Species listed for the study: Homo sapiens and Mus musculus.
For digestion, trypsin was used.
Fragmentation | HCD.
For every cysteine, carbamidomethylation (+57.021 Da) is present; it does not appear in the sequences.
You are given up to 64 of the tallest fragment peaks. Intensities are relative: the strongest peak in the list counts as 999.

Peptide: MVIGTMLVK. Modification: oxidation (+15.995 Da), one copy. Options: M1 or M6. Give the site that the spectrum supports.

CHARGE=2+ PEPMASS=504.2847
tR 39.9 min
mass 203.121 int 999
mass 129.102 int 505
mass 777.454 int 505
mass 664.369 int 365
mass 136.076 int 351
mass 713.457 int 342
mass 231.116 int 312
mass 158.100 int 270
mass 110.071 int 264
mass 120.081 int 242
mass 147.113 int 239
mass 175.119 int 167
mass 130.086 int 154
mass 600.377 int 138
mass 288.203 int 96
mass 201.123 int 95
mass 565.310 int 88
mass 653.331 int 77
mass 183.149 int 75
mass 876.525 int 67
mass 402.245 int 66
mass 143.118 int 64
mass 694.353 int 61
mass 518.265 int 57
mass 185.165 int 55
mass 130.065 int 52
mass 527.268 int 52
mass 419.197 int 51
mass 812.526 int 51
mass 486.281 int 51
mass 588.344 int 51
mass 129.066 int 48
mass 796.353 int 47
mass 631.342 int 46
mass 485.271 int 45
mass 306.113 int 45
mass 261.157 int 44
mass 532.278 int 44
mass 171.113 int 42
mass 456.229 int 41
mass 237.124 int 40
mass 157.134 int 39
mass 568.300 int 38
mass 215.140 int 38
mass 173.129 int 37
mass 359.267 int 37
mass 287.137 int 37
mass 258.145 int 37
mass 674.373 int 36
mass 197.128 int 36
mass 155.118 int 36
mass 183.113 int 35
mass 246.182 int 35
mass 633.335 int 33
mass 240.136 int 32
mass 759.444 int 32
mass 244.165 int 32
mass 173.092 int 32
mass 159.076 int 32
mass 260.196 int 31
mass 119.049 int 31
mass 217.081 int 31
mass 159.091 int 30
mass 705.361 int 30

There is a fit between b2 at 231.116, y6 at 664.369 and y7 at 777.454 and M6, and none between b2 at 231.116, y6 at 664.369 and y7 at 777.454 and M1. The modified residue is M6: MVIGTM(ox)LVK.

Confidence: confident, 99%
Peak annotations: y1-H2O at 129.102, y1-NH3 at 130.086, y1 at 147.113, a2 at 203.121, b2 at 231.116, y2 at 246.182, int. GTM(ox) at 306.113, y3 at 359.267, int. IGTM(ox) at 419.197, y6 at 664.369, y7-CH4SO at 713.457, y7-H2O at 759.444, y7 at 777.454, y8-CH4SO at 812.526, y8 at 876.525